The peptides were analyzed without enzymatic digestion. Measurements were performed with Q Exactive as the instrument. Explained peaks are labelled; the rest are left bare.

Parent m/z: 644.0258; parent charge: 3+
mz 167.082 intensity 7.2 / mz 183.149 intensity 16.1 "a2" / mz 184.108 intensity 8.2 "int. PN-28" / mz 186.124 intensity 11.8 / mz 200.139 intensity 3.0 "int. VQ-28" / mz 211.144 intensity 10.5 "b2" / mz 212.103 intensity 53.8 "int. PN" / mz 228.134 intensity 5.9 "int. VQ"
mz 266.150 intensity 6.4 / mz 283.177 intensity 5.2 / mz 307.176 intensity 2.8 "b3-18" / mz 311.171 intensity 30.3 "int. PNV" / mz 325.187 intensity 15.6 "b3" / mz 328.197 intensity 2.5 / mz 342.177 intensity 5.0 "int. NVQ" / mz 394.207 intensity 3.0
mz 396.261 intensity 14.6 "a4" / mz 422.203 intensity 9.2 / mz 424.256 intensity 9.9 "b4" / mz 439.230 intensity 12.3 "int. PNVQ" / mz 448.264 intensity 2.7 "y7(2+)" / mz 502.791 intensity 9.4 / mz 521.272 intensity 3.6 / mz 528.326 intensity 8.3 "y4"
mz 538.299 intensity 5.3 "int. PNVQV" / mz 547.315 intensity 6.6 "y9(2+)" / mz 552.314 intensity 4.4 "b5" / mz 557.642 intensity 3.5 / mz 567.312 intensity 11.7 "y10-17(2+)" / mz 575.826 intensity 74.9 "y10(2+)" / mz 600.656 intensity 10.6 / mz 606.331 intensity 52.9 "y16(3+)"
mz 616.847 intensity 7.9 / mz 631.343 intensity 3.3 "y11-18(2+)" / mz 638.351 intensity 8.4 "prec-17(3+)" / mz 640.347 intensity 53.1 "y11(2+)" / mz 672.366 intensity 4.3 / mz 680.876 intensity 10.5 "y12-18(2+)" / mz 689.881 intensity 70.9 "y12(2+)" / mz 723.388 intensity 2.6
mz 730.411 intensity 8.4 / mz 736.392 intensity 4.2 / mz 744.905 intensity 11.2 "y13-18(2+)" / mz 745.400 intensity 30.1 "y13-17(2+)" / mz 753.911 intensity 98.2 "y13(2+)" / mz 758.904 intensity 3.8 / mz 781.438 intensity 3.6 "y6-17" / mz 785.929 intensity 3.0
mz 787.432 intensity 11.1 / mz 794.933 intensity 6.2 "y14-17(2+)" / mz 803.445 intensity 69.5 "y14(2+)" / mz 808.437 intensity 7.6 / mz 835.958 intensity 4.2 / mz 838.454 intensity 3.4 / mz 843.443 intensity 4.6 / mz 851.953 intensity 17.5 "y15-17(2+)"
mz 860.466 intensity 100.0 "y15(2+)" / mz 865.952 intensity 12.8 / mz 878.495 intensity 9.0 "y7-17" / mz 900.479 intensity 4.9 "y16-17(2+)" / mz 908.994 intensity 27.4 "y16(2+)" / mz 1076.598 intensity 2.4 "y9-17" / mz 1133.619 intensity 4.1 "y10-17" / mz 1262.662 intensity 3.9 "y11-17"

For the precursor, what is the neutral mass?
1929.056 Da, calculated as (m/z − 1.00728) × 3.

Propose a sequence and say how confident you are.
LPNVQVEGPTPNRPRKQ [0.99]